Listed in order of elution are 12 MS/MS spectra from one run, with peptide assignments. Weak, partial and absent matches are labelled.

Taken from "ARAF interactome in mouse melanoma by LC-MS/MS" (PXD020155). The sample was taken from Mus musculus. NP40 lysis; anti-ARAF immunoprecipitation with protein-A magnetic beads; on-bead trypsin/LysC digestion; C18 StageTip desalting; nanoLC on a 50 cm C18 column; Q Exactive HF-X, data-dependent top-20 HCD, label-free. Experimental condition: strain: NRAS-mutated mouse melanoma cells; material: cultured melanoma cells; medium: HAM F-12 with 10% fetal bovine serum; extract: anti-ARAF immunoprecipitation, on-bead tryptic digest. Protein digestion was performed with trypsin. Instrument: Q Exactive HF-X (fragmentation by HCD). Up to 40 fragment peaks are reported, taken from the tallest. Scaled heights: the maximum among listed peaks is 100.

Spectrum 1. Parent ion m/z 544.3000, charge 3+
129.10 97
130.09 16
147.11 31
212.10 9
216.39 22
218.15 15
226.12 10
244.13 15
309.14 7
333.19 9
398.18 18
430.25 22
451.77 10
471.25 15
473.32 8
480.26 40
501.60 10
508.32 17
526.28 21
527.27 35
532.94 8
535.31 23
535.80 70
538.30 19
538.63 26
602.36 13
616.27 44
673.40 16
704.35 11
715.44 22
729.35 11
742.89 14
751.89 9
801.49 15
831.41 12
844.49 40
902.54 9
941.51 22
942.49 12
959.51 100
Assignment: none found
Measured neutral mass: 1629.878 Da
Several fragments fit a peptide of similar m/z: KDELERVAK/2 at m/z 544.31, with y(1) 147.11, y(2) 218.15, b(2) 244.13, y(4) 473.32, y(5) 602.36, y(7) 844.49, b(8) 941.51, y(8) 959.51

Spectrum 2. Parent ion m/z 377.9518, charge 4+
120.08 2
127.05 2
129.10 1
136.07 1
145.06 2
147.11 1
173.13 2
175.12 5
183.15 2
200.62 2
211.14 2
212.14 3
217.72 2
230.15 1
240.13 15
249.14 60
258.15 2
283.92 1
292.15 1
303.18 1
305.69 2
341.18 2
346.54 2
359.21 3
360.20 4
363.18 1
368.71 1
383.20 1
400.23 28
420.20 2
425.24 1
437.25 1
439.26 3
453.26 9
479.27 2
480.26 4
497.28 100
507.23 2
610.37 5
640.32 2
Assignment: LRGPGGPRGGPSGGMR (highly likely, 90%)
Molecular formula: C61H105N25O18S | Intensity explained: 7% | Backbone bonds with an ion: 5 of 15 | Protein's organism: Mus musculus | Measured neutral mass: 1507.778 Da | Residues the ladder does not order: L1-G10, G14-M15
Assigned peaks:
175.12 → y(1)
363.18 → y(3)
420.20 → y(4)
507.23 → y(5)
453.26 → b(10)++
Likely interfering peptide: GSLPPQR/2 at m/z 377.71, with b(2) 145.06, b(3) 258.15, y(2) 303.18, y(3) 400.23, y(4) 497.28, y(5) 610.37

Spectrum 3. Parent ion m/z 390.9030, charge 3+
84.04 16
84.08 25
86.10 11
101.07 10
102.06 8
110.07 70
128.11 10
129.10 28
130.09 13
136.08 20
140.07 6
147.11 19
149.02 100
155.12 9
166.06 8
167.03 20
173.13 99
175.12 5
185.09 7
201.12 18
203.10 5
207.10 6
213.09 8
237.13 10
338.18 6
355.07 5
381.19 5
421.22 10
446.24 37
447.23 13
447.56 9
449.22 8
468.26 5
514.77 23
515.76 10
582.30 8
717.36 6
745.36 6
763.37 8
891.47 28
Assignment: none found
Measured neutral mass: 1169.687 Da

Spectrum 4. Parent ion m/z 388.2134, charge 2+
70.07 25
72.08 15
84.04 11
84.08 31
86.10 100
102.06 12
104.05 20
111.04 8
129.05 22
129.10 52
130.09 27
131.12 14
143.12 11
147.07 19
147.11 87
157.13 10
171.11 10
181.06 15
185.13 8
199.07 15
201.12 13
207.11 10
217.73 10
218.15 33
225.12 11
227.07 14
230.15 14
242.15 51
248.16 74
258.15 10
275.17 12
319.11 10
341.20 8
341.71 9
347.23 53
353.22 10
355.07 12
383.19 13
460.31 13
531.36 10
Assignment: EDALVTK (highly likely, 90%)
Molecular formula: C33H58N8O13 | Intensity explained: 60% | Backbone bonds with an ion: 5 of 6 | Protein's organism: Mus musculus | Measured neutral mass: 774.412 Da | Residues the ladder does not order: E1-D2
Assigned peaks:
147.11 → y(1)
248.16 → y(2)
347.23 → y(3)
460.31 → y(4)
531.36 → y(5)
129.10 → y(1)-H2O
130.09 → y(1)-NH3
230.15 → y(2)-H2O
227.07 → b(2)-H2O
102.06 → a(1)
157.13 → internal-AL-CO
185.13 → internal-AL
201.12 → internal-VT
72.08 → imm V
84.04 → imm E-H2O
84.08 → imm K-NH3
86.10 → imm L/I

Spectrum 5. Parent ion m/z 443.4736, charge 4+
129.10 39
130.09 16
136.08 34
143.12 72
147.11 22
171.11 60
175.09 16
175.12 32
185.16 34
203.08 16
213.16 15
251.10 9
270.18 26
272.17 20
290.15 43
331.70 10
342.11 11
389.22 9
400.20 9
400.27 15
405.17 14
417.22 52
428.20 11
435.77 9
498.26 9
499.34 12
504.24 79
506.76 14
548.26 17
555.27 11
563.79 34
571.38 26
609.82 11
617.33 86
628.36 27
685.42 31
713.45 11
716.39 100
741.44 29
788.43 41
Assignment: KEWLRSPDNPMNQR (highly likely, 90%)
Molecular formula: C75H119N25O23S | Intensity explained: 16% | Backbone bonds with an ion: 5 of 13 | Protein's organism: Mus musculus | Measured neutral mass: 1769.865 Da | Residues the ladder does not order: K1-D8, N12-Q13
Assigned peaks:
175.12 → y(1)
417.22 → y(3)
548.26 → y(4)
506.76 → b(8)++
563.79 → b(9)++
400.20 → y(3)-NH3
498.26 → b(8)-NH3++
555.27 → b(9)-NH3++

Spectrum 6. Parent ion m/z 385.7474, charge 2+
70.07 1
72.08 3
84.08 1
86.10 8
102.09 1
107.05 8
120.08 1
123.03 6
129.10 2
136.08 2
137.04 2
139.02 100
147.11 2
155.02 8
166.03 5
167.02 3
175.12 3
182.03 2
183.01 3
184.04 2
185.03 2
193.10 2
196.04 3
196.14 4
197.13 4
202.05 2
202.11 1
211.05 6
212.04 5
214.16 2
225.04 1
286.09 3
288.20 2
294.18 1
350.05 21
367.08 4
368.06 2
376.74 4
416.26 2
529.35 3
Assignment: AAVLQLR (more likely than not, 65%); none of these (less likely, 35%)
Measured neutral mass: 769.480 Da
Assigned peaks:
175.12 → y(1)
288.20 → y(2)
416.26 → y(3)
529.35 → y(4)
214.16 → a(3)
376.74 → prec-H2O++
72.08 → imm V
86.10 → imm L/I

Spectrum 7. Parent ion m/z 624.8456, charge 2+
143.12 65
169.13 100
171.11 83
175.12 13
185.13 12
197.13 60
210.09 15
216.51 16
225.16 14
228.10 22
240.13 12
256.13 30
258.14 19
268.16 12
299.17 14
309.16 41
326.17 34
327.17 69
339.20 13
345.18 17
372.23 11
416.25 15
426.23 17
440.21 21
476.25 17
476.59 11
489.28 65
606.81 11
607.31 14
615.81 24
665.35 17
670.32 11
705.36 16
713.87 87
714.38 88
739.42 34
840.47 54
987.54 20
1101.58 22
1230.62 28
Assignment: none found
Measured neutral mass: 1247.677 Da
Several fragments fit a peptide of similar m/z: VASSVPVENFTIHGGLSR/3 at m/z 624.00, with b(2) 171.11, y(1) 175.12, b(3) 258.14, b(4) 345.18, y(5) 489.28, y(7) 739.42, y(8) 840.47, y(9) 987.54, y(10) 1101.58, y(11) 1230.62

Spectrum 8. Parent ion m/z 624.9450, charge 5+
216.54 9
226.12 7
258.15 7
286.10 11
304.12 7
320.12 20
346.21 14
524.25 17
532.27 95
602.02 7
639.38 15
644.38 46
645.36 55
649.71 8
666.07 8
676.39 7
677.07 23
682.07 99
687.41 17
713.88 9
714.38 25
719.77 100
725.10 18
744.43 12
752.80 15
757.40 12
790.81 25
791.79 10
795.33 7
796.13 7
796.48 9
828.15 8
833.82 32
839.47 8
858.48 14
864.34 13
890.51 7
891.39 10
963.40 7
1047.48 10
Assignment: not identified
Measured neutral mass: 3119.689 Da

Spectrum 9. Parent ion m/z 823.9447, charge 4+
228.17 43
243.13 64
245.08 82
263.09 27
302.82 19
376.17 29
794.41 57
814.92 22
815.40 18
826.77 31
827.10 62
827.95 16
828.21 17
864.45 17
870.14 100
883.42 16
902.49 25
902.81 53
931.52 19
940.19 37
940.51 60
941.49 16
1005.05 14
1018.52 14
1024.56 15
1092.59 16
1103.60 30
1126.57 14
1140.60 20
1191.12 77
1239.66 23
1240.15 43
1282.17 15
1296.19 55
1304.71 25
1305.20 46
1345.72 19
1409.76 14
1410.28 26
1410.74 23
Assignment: VKPTLMTVRPPVPLPASSHPASTNEPIVLED (about even, 60%); none of these (about even, 40%)
Measured neutral mass: 3291.750 Da
Assigned peaks:
263.09 → y(2)
376.17 → y(3)
228.17 → b(2)
1304.71 → b(25)++
870.14 → b(25)+++
902.49 → b(26)+++
1409.76 → b(27)++
940.19 → b(27)+++
245.08 → y(2)-H2O
1296.19 → b(25)-NH3++
1305.20 → b(25)++ isotope

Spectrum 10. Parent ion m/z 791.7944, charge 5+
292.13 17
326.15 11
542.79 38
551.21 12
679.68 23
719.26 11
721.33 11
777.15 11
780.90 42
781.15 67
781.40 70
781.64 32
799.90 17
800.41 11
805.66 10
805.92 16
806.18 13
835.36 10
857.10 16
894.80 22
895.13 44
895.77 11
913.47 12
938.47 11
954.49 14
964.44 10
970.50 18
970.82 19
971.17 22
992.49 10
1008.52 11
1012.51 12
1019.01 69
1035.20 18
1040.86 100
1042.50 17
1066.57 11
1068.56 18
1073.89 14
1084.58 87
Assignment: NASGDSGFVPNNILDIMRTPESGVGRADPPYTHTIQK (about even, 60%); none of these (about even, 40%)
Measured neutral mass: 3953.936 Da
Assigned peaks:
1084.58 → y(9)
542.79 → y(9)++
857.10 → y(23)+++
894.80 → y(24)+++
970.50 → y(26)+++
1008.52 → y(27)+++
1040.86 → y(28)+++
1073.89 → y(29)+++
835.36 → b(9)
895.77 → b(26)+++
1066.57 → y(9)-H2O
1019.01 → y(19)-NH3++
719.26 → b(8)-NH3
292.13 → internal-SGF
326.15 → internal-PNN
895.13 → y(24)+++ isotope

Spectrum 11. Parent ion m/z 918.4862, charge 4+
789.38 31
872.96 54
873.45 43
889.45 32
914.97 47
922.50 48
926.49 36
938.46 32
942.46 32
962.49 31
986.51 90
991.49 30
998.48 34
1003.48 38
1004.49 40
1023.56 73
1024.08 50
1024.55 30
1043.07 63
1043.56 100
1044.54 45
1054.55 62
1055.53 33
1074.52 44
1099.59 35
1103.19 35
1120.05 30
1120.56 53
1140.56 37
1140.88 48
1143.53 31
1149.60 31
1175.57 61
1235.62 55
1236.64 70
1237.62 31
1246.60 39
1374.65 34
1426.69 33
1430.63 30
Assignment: KGNTPLWLAANGGHLDVVQLLVQATADVDAADNRK (highly likely, 90%)
Molecular formula: C160H260N48O51 | Intensity explained: 34% | Backbone bonds with an ion: 11 of 34 | Protein's organism: Mus musculus | Measured neutral mass: 3669.916 Da | Residues the ladder does not order: K1-V17, D27-V28, D29-K35
Assigned peaks:
789.38 → y(7)
1003.48 → y(9)
1074.52 → y(10)
1175.57 → y(11)
1246.60 → y(12)
1374.65 → y(13)
872.96 → b(17)++
922.50 → b(18)++
986.51 → b(19)++
1043.07 → b(20)++
1099.59 → b(21)++
1149.60 → b(11)-NH3
1004.49 → y(9) isotope

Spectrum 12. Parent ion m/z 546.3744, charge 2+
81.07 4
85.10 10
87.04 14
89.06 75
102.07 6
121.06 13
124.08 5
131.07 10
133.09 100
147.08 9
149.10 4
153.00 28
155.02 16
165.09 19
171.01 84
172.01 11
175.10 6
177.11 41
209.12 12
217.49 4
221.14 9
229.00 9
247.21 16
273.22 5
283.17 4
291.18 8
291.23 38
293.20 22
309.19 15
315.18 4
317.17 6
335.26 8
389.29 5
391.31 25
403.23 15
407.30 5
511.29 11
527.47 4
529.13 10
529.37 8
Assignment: unidentified
Measured neutral mass: 1090.734 Da